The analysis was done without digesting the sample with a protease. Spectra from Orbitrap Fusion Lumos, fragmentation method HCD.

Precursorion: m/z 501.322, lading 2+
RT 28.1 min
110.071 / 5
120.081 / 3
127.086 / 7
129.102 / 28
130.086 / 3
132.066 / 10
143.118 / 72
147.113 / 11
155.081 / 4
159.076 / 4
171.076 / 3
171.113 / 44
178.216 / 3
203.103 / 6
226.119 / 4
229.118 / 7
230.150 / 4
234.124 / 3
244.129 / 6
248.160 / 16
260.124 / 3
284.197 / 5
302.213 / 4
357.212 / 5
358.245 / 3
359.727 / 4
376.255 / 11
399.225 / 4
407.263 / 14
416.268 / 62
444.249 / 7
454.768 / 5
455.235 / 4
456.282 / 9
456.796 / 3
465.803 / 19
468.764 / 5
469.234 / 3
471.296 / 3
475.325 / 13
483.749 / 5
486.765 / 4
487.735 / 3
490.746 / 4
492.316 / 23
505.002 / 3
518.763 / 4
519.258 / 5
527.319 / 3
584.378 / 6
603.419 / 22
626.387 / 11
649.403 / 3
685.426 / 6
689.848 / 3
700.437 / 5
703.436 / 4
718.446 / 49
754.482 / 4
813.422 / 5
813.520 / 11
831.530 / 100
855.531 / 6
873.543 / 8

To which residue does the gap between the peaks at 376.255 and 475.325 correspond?
Measured gap 99.070 versus residue mass 99.068: a match to valine (V).

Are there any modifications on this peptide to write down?
No, there is none to report.

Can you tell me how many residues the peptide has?
Residue count: 9.

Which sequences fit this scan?
- AVLDKVKTK (very high, 99%)

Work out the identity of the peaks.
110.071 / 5 [unknown]
120.081 / 3 [unknown]
127.086 / 7 [unknown]
129.102 / 28 [y1-H2O]
130.086 / 3 [y1-NH3]
132.066 / 10 [unknown]
143.118 / 72 [a2]
147.113 / 11 [y1]
155.081 / 4 [unknown]
159.076 / 4 [unknown]
171.076 / 3 [unknown]
171.113 / 44 [b2]
178.216 / 3 [unknown]
203.103 / 6 [unknown]
226.119 / 4 [unknown]
229.118 / 7 [int(LD)]
230.150 / 4 [y2-H2O]
234.124 / 3 [unknown]
244.129 / 6 [int(DK)]
248.160 / 16 [y2]
260.124 / 3 [unknown]
284.197 / 5 [b3]
302.213 / 4 [y5^2+]
357.212 / 5 [int(LDK)]
358.245 / 3 [y3-H2O]
359.727 / 4 [y6^2+]
376.255 / 11 [y3]
399.225 / 4 [b4]
407.263 / 14 [y7-H2O^2+]
416.268 / 62 [y7^2+]
444.249 / 7 [unknown]
454.768 / 5 [unknown]
455.235 / 4 [unknown]
456.282 / 9 [int(VLDK)]
456.796 / 3 [y8-H2O^2+]
465.803 / 19 [y8^2+]
468.764 / 5 [unknown]
469.234 / 3 [unknown]
471.296 / 3 [int(DKVK)]
475.325 / 13 [y4]
483.749 / 5 [unknown]
486.765 / 4 [unknown]
487.735 / 3 [unknown]
490.746 / 4 [unknown]
492.316 / 23 [p-H2O^2+]
505.002 / 3 [unknown]
518.763 / 4 [unknown]
519.258 / 5 [unknown]
527.319 / 3 [b5]
584.378 / 6 [unknown]
603.419 / 22 [y5]
626.387 / 11 [b6]
649.403 / 3 [unknown]
685.426 / 6 [unknown]
689.848 / 3 [unknown]
700.437 / 5 [y6-H2O]
703.436 / 4 [unknown]
718.446 / 49 [y6]
754.482 / 4 [b7]
813.422 / 5 [unknown]
813.520 / 11 [y7-H2O]
831.530 / 100 [y7]
855.531 / 6 [b8]
873.543 / 8 [unknown]